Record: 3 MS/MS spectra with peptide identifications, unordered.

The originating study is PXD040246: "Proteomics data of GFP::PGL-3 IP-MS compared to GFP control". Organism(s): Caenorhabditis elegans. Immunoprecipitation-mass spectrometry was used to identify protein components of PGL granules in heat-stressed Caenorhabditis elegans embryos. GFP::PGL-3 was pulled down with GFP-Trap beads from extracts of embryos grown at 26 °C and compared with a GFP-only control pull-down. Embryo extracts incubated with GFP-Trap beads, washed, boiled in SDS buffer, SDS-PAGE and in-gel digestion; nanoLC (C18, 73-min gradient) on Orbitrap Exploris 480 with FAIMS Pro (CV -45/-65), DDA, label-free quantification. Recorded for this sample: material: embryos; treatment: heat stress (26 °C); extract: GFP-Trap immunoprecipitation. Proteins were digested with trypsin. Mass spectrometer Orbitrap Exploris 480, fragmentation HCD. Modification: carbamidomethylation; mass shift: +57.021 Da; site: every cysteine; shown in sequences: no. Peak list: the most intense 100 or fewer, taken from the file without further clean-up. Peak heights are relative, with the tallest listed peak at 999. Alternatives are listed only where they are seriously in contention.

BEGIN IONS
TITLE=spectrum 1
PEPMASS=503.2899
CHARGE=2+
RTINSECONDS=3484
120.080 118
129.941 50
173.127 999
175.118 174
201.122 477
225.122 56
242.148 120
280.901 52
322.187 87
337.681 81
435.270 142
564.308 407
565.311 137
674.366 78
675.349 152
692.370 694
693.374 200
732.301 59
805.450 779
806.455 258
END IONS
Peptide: SLLQELFR
How sure: very high
Elemental formula: C46H76N12O13 | Intensity explained: 96% | Measured neutral mass: 1004.565 Da
Assignments:
173.127 a2+
805.450 y6+
692.370 y5+
201.122 b2+
564.308 y4+
806.455 y6+ iso1
693.374 y5+ iso1
175.118 y1+
675.349 y5-NH3+
435.270 y3+
565.311 y4+ iso1
242.148 int LQ
120.080 imm. F
322.187 y2+
337.681 y5-H2O++
674.366 y5-H2O+

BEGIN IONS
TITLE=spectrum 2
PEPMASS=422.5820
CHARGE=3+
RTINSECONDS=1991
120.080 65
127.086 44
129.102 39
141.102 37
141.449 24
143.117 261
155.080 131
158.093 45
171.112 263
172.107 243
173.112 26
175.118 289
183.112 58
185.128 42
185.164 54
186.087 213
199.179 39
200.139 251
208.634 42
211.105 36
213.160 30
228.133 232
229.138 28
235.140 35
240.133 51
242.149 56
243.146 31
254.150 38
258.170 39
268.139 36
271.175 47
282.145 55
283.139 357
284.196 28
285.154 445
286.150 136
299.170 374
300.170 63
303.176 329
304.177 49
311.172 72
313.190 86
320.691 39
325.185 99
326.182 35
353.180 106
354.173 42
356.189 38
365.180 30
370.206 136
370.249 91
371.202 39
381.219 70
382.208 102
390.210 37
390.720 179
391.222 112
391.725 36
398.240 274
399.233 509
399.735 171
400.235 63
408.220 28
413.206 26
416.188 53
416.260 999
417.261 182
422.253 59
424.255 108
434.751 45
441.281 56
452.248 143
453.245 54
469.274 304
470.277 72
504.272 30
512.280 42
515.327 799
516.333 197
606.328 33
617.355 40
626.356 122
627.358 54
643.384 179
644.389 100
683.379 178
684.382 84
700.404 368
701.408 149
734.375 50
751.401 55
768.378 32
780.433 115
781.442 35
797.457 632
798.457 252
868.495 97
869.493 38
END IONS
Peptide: VANLAPGQVLQR
How sure: very high
Elemental formula: C55H96N18O16 | Intensity explained: 83% | Measured neutral mass: 1264.724 Da
Assignments:
416.260 y3+
515.327 y4+
797.457 y7+
399.233 y7++
285.154 b3+
299.170 int ANL
700.404 y6+
283.139 int PGQ
303.176 y2+
469.274 b5+
175.118 y1+
398.240 b4+
171.112 b2+
143.117 a2+
798.457 y7+ iso1
200.139 int NL-CO
228.133 int NL
186.087 int AN
516.333 y4+ iso1
417.261 y3+ iso1
390.720 y7-NH3++
643.384 y5+
683.379 y6-NH3+
399.735 y7++ iso1
701.408 y6+ iso1
452.248 b5-NH3+
286.150 y2-NH3+
370.206 int ANLA
155.080 int PG
626.356 y5-NH3+
780.433 y7-NH3+
391.222 y7-NH3++ iso1
382.208 int PGQV
644.389 y5+ iso1
868.495 y8+
684.382 y6-NH3+ iso1
470.277 b5+ iso1
400.235 y7++ iso2
300.170 int ANL iso1
441.281 a5+
242.149 int LQ
751.401 b8+
627.358 y5-NH3+ iso1
185.164 int VL-CO
734.375 b8-NH3+
304.177 y2+ iso1
434.751 y8++
158.093 y1-NH3+
127.086 int PG-CO
185.128 int LA
354.173 int APGQ
208.634 y3++
258.170 y4++
869.493 y8+ iso1
391.725 y7-NH3++ iso2
781.442 y7-NH3+ iso1
213.160 int VL
229.138 int NL iso1

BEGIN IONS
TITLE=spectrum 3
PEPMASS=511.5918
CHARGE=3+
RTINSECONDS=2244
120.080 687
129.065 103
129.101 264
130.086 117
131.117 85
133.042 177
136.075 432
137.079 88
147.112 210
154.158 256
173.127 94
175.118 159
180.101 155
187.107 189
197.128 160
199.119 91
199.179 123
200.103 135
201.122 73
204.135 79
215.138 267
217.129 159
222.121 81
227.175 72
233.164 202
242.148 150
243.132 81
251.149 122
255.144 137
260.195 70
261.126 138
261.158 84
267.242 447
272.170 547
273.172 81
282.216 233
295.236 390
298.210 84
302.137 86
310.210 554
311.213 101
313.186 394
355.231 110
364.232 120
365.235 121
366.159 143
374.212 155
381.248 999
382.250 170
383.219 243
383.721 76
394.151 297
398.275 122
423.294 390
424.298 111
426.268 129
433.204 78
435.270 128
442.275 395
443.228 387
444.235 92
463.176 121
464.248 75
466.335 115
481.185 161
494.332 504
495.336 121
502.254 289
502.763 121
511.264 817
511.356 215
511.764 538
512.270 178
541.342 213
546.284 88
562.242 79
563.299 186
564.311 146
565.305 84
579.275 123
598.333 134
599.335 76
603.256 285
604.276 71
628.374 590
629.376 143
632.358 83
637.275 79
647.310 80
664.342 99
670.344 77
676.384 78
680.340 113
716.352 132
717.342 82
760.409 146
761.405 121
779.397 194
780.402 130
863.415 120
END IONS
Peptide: IQNNSLFICPGNR
How sure: high
Elemental formula: C65H105N21O20S | Intensity explained: 13% | Measured neutral mass: 1531.754 Da
Assignments:
120.080 imm. F
443.228 y4+
603.256 y5+
133.042 imm. C(cam)
175.118 y1+
242.148 b2+
716.352 y6+
863.415 y7+
444.235 y4+ iso1
302.137 y5++
222.121 y4++
670.344 b6+